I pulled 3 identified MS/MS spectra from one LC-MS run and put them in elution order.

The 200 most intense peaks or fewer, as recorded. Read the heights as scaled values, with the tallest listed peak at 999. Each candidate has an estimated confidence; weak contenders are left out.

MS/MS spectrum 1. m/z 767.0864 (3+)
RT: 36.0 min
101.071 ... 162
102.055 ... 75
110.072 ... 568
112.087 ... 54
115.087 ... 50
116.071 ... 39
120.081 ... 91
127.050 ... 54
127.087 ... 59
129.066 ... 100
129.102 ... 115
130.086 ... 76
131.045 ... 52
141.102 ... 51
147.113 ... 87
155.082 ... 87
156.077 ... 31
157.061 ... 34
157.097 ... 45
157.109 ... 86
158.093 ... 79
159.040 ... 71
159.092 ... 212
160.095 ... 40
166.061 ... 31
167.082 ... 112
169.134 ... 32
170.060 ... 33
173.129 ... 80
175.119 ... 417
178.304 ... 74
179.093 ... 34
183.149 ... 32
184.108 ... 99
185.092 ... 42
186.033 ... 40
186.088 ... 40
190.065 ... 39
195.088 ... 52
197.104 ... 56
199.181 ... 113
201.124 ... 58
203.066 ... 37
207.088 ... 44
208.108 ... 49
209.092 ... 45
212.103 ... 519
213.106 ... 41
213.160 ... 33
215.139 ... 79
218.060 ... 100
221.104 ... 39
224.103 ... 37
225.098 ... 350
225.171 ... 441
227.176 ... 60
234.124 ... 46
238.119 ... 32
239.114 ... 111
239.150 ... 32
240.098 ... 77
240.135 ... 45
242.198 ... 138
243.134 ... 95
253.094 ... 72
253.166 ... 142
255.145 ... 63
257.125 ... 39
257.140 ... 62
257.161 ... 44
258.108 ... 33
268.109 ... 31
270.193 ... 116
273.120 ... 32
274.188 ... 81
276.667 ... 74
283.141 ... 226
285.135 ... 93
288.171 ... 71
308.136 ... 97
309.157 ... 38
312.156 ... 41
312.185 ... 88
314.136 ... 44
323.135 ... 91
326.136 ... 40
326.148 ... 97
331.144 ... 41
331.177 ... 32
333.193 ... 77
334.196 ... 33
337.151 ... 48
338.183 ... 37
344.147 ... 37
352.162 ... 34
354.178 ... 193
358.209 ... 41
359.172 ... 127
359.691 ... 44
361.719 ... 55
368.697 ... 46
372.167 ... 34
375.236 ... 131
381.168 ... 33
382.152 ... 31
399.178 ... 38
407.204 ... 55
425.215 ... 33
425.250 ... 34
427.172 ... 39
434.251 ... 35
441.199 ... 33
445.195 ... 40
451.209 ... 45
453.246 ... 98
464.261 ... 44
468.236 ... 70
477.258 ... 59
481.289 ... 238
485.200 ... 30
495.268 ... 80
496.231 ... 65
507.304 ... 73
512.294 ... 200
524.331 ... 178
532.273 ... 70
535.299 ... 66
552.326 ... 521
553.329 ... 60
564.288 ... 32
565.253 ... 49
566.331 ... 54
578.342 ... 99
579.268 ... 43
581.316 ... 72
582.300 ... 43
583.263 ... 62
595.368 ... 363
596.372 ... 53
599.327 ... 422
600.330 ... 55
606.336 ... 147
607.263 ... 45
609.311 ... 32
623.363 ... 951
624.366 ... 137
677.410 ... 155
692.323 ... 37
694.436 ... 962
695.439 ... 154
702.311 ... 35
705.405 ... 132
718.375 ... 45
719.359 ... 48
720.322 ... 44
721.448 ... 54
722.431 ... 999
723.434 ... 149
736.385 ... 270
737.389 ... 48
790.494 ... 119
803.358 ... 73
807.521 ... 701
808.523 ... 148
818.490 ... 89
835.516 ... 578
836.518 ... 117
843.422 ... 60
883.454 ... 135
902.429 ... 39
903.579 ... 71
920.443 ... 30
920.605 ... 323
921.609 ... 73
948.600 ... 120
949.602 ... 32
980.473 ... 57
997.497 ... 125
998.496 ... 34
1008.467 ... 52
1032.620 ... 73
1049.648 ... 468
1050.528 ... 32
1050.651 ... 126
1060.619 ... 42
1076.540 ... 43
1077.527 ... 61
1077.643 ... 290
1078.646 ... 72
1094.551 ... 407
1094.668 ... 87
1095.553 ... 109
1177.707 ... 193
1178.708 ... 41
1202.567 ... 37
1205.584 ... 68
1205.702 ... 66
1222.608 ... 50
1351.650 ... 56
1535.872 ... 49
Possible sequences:
#1 RIPNAAVLLEQPNFHSHTVR, probability 99%
PTMs: none
Formula: C102H163N33O28
Precursor error: +1.2 ppm
Matched intensity: 76%
Fragment annotation: 722.43: b7, 694.44: a7, 623.36: b6, 807.52: a8, 835.52: b8, 110.07: H immonium, 552.33: b5, 212.10: int(PN), 1049.65: a10, 599.33: y5, 175.12: y1, 1094.55: y9, 595.37: a6, 225.10: int(HS), 920.61: a9, 1077.64: b10, 736.39: y6, 481.29: b4, 283.14: int(PNA), 512.29: y4, 354.18: int(PNAA), 1177.71: a11, 524.33: a5, 101.07: Q immonium, 695.44: a7 iso1, 723.43: b7 iso1, 808.52: a8 iso1, 606.34: b6-NH3, 253.17: b2-NH3, 242.20: a2, 624.37: b6 iso1, 883.45: y7, 705.41: b7-NH3, 375.24: y3, 359.17: int(PNF), 1050.65: a10 iso1, 997.50: y8, 948.60: b9, 836.52: b8 iso1, 270.19: b2, 199.18: int(LL-CO), 239.11: int(HT), 1095.55: y9 iso1, 184.11: int(PN-CO), 453.25: int(PNAAV), 308.14: int(SHT-H2O), 326.15: int(SHT), 243.13: int(LE), 285.14: int(FH), 120.08: F immonium, 818.49: b8-NH3, 312.19: b6 2+, 157.11: y1-H2O, 274.19: y2, 495.27: y4-NH3, 173.13: int(TV-CO), 215.14: int(LE-CO), 158.09: y1-NH3, 240.10: int(EQ-H2O), 102.06: E immonium, 276.67: b5 2+, 921.61: a9 iso1, 1078.65: b10 iso1, 581.32: y5-H2O, 1205.58: y10-NH3, 1205.70: b11, 535.30: b5-NH3, 496.23: int(PNFH), 583.26: int(PNFHS), 257.14: int(FH-CO), 1077.53: y9-NH3, 227.18: int(LL), 553.33: b5 iso1, 127.09: b2-NH3 2+, 201.12: int(TV), 980.47: y8-NH3, 1351.65: y11, 197.10: int(HS-CO), 600.33: y5 iso1, 361.72: b7 2+, 112.09: R-NH3 immonium, 566.33: int(PNAAVL), 596.37: a6 iso1, 1222.61: y10, 737.39: y6 iso1, 719.36: y6-NH3, 368.70: y6 2+, 718.38: y6-H2O, 257.16: y2-NH3, 359.69: y6-H2O 2+, 720.32: int(PNFHSH), 207.09: int(HS-H2O), 464.26: b4-NH3, 582.30: y5-NH3, 1076.54: y9-H2O, 1060.62: b10-NH3, 213.11: int(PN) iso1, 358.21: y3-NH3, 1178.71: a11 iso1, 186.09: int(NA), 221.10: int(HT-H2O), 257.13: int(NAA), 399.18: int(NFH), 338.18: int(HTV), 998.50: y8 iso1, 372.17: int(FHS), 258.11: int(EQ), 425.22: int(SHTV), 213.16: int(VL), 949.60: b9 iso1

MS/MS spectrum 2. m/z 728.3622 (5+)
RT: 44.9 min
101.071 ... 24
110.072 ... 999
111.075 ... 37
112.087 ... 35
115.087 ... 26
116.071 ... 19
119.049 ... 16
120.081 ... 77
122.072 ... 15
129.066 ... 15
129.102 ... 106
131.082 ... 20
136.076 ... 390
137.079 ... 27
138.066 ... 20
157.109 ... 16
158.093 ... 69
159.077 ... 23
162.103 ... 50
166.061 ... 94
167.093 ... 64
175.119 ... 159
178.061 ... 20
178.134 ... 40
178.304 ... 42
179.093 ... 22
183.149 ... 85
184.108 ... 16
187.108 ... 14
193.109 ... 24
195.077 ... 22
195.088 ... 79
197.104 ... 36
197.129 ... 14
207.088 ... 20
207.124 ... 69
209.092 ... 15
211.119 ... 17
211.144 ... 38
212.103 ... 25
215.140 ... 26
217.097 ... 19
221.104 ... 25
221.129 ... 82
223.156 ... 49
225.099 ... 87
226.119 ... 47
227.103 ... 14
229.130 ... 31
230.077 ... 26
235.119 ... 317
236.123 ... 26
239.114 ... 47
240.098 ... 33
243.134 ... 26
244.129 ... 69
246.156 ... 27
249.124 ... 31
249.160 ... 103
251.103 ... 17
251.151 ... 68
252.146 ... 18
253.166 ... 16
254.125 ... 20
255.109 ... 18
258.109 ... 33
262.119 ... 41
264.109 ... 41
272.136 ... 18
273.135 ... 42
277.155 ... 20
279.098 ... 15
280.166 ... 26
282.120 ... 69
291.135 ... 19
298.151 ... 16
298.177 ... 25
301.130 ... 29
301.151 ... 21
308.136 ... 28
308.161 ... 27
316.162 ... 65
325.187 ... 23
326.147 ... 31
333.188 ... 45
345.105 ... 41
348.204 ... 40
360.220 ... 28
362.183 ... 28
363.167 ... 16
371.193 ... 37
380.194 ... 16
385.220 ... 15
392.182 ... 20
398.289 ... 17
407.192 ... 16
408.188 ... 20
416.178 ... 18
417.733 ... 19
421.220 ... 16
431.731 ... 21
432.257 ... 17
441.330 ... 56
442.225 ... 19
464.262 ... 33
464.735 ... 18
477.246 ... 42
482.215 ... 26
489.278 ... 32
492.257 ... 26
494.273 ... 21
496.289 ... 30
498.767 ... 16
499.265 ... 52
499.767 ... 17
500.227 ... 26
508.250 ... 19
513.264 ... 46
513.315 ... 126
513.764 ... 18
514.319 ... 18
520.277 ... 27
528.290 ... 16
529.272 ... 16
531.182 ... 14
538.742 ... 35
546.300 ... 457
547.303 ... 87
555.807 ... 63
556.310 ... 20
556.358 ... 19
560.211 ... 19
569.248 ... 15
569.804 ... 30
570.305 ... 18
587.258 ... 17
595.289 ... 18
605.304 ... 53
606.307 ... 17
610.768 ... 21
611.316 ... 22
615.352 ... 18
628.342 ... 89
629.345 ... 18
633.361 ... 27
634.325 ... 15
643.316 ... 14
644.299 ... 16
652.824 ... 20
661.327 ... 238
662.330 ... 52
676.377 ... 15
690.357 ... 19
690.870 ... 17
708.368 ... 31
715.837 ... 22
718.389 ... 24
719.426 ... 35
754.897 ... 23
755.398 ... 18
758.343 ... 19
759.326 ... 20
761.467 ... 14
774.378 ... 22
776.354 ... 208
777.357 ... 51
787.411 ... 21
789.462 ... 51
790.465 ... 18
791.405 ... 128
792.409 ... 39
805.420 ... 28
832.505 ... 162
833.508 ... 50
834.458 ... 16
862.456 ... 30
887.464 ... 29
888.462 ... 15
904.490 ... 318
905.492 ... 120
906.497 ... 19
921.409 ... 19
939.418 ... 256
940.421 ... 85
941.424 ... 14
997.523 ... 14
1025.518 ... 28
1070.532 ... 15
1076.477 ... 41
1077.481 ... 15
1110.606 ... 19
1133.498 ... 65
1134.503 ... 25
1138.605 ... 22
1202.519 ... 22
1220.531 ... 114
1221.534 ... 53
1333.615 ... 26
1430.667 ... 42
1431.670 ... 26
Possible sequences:
#1 IYDKIRDPHLEQLSHTFNPLSGHYDDGGVSAR, probability 99%
PTMs: none
Formula: C160H241N47O51
Precursor error: +1.0 ppm
Matched intensity: 77%
Protein match: Tyrosinase copper-binding domain-containing protein (O3P69_015363, A0AAW0T582)
Position in protein: 45-76
Fragment annotation: 110.07: H immonium, 546.30: y6, 136.08: Y immonium, 904.49: b7, 235.12: int(PH), 939.42: y9, 661.33: y7, 776.35: y8, 175.12: y1, 513.32: int(DKIR), 905.49: b7 iso1, 1220.53: y12, 249.16: a2, 547.30: y6 iso1, 225.10: int(SH), 183.15: int(PL-CO), 940.42: y9 iso1, 221.13: int(TF-CO), 195.09: int(GH), 120.08: F immonium, 207.12: int(PH-CO), 244.13: int(DK), 282.12: int(SGH), 158.09: y1-NH3, 251.15: int(HL), 1133.50: y11, 316.16: y3-NH3, 167.09: int(GH-CO), 605.30: int(PHLEQ), 1221.53: y12 iso1, 662.33: y7 iso1, 789.46: b6, 777.36: y8 iso1, 223.16: int(HL-CO), 239.11: int(HT), 333.19: y3, 273.14: int(HY-CO), 477.25: int(PHLE), 1430.67: y14, 1076.48: y10, 264.11: int(SGH-H2O), 262.12: int(FN), 345.11: int(DDGG), 348.20: int(PHL), 211.14: int(PL), 371.19: int(LEQ), 111.08: H immonium iso1, 197.10: int(SH-CO), 112.09: R-NH3 immonium, 538.74: y10 2+, 240.10: int(EQ-H2O), 258.11: int(EQ), 489.28: y5, 326.15: int(SHT), 249.12: int(TF), 229.13: y2-NH3, 569.80: b9 2+, 301.13: int(HY), 887.46: b7-NH3, 308.14: int(SHT-H2O), 362.18: int(HLE-H2O), 137.08: Y immonium iso1, 246.16: y2, 520.28: b4, 633.36: b5, 243.13: int(LE), 492.26: int(PLSGH), 1431.67: y14 iso1, 236.12: int(PH) iso1, 230.08: int(DGG), 1333.62: y13, 215.14: int(LE-CO), 280.17: int(PLS-H2O), 500.23: int(HTFN), 1134.50: y11 iso1, 221.10: int(HT-H2O), 298.18: int(PLS), 212.10: int(NP), 101.07: Q immonium, 718.39: int(PHLEQL), 159.08: int(SA), 325.19: int(NPL), 754.90: b12 2+, 1202.52: y12-H2O, 1138.61: b9, 715.84: y14 2+, 610.77: y12 2+, 301.15: int(GGVS), 392.18: b3, 759.33: y8-NH3, 207.09: int(SH-H2O), 131.08: int(SA-CO), 277.16: b2, 508.25: int(HLEQ), 906.50: b7 iso2, 1110.61: a9, 758.34: y8-H2O, 921.41: y9-H2O, 790.47: b6 iso1, 514.32: int(DKIR) iso1, 570.31: b9 2+ iso1, 615.35: b5-H2O, 272.14: int(RD), 755.40: b12 2+ iso1, 606.31: int(PHLEQ) iso1, 690.87: b11 2+, 251.10: int(YD-CO), 398.29: int(KIR), 211.12: int(HT-CO), 432.26: y4, 529.27: y6-NH3, 363.17: int(TFN), 528.29: y6-H2O, 380.19: int(HLE), 407.19: int(YDK), 184.11: int(NP-CO), 644.30: y7-NH3, 157.11: y1-H2O, 279.10: int(YD), 888.46: b7-NH3 iso1, 1077.48: y10 iso1, 385.22: int(IRD), 761.47: a6, 531.18: int(HYDD), 643.32: y7-H2O, 187.11: int(VS), 941.42: y9 iso2

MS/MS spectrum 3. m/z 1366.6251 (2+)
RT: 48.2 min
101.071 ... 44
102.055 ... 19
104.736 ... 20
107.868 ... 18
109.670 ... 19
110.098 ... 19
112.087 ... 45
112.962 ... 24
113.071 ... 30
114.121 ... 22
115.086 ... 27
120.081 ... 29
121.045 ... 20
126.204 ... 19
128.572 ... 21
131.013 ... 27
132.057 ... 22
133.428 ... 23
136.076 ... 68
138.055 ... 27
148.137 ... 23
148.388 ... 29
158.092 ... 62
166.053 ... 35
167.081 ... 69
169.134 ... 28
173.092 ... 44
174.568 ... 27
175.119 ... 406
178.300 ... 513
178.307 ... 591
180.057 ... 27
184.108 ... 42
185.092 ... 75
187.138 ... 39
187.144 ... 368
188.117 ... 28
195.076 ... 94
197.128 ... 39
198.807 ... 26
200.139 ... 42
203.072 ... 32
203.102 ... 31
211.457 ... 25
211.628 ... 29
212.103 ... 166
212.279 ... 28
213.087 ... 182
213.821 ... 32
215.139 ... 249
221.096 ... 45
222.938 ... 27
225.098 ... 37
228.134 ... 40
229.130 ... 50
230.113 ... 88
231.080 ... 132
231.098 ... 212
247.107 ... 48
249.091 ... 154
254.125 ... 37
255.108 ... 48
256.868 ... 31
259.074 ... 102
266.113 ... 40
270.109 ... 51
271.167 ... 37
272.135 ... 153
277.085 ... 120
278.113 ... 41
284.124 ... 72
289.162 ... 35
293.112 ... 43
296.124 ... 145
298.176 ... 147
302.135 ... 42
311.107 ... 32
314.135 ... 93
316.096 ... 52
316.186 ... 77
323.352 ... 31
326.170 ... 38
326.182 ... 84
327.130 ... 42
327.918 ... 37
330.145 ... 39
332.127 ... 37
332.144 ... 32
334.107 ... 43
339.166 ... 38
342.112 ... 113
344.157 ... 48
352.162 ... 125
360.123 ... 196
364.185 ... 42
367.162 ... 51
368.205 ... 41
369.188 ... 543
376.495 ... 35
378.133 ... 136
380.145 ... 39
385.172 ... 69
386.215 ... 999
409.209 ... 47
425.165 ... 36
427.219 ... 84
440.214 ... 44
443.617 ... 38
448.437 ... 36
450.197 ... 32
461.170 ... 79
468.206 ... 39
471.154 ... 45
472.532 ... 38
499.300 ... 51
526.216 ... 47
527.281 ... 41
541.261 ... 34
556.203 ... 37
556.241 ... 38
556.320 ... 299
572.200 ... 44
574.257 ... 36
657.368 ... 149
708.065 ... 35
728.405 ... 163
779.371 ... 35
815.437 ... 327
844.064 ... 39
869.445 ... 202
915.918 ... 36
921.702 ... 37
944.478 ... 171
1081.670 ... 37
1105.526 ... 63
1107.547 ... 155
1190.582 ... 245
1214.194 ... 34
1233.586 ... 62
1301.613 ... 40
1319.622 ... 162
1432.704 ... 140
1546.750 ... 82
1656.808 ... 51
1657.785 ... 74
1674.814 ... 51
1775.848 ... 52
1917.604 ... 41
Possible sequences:
#1 TLTEM[Oxidation]TEATQNLEM[Oxidation]YESATGIPNR, probability 90%
PTMs: oxidation on M5 and oxidation on M14
Formula: C112H182N30O45S2
Precursor error: +1.5 ppm
Matched intensity: 49%
Protein match: Cryptocyanin (O3P69_003807, A0AAW0UFM7)
Position in protein: 580-603
Fragment annotation: 386.22: y3, 369.19: y3-NH3, 175.12: y1, 187.14: a2, 815.44: y8, 556.32: y5, 215.14: b2, 1190.58: y11-CH4SO, 360.12: int(TEM[Oxidation]-H2O), 944.48: y9, 212.10: int(ATG-H2O), 728.41: y7, 1319.62: y12-CH4SO, 1107.55: y10, 272.14: y2-NH3, 657.37: y6, 298.18: b3-H2O, 1432.70: y13-CH4SO, 378.13: int(TEM[Oxidation]), 230.11: int(ATG), 427.22: b4-H2O, 1546.75: y14-CH4SO, 316.19: b3, 284.12: int(TEA-H2O), 136.08: Y immonium, 158.09: y1-NH3, 1775.85: y16-CH4SO, 499.30: y4, 1674.81: y15-CH4SO, 344.16: int(TQN), 112.09: R-NH3 immonium, 101.07: Q immonium, 302.14: int(TEA), 368.21: y3-H2O, 380.15: int(YES), 197.13: b2-H2O, 574.26: b5-H2O, 289.16: y2, 102.06: E immonium

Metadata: Sample species: Scylla paramamosain. Label-free proteomics of mud crab gills to study responses to low (5 ppt) and high (33 ppt) salinity compared with 25 ppt control, after 6 hours and 10 days of exposure. Three individuals per group were sampled. The proteins had been digested by trypsin. For these measurements the instrument was Orbitrap Fusion Lumos and fragmentation was done by HCD.